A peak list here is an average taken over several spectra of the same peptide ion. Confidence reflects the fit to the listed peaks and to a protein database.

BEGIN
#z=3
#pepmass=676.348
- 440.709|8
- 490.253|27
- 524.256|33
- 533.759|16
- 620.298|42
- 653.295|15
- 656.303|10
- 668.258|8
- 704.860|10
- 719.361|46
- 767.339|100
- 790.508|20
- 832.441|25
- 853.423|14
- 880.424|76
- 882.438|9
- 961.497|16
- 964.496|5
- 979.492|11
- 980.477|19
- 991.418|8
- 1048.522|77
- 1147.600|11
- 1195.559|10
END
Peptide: HGVMVENLVSEIVDMGLGK (confidence 99%)
Calculated monoisotopic mass: 2026.0227 Da
Bonds covered: 9 of 18
Order taken from the database: H1-V5, D14-K19
Explained peaks:
mz,ion
440.709,b8^2
490.253,b9^2
524.256,b5
533.759,b10^2
620.298,y6
653.295,b6
719.361,y7
767.339,b7
832.441,y8
880.424,b8
961.497,y9
979.492,b9
1048.522,y10
1147.600,y11
1195.559,b11

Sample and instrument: Organism: Zea mays. The experiment used CID for fragmentation.